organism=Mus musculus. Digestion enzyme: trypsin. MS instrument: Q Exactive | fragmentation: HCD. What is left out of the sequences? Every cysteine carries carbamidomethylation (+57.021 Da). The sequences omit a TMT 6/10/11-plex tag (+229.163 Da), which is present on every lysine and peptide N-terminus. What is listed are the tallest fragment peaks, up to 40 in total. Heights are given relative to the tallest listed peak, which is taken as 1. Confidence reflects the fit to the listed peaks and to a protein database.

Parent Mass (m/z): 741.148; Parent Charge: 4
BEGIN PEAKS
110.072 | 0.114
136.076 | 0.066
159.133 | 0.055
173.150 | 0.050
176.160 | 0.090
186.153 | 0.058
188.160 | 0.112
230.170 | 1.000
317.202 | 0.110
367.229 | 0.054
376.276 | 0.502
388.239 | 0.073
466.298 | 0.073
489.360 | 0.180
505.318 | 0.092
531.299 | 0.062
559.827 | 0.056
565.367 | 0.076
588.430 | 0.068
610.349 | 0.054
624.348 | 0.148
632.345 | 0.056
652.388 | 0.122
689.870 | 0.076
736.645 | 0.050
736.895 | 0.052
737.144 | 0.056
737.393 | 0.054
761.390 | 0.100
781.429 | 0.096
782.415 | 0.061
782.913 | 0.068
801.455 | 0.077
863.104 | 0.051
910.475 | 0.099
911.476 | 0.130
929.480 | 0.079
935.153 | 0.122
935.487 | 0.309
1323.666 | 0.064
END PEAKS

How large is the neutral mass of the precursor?
Result 2960.563 Da; calc: (m/z − 1.00728) × 4.

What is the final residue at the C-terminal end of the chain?
Lysine (K)

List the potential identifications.
SAE(me)TEKEMANMKEEFEK, 0.90

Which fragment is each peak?
y1 +K at 376.28; y2 +E at 505.32; y3 +F at 652.39; y4 +E at 781.43; y5 +E at 910.48; b1 +S at 317.20; b2 +A at 388.24; b3 +E(me) at 531.30; b4 +T at 632.35; b5 +E at 761.39; b6++ +K at 559.83; b7++ +E at 624.35; b8++ +M at 689.87; b10++ +AN at 782.42; p-H2O++++ at 736.65; p-NH3++++ at 736.90; cleaved tag at 230.17; p-NH3++++ isotope at 737.14; p-NH3++++ 2nd isotope at 737.39; b10++ isotope at 782.91

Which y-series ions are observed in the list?
y1, y2, y3, y4 and y5.

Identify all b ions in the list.
b1, b2, b3, b4, b5, b6, b7, b8 and b10.

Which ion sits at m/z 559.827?
m/z 559.827 is due to b6++, that is, the first 6 residues (SAETEK), charge 2+.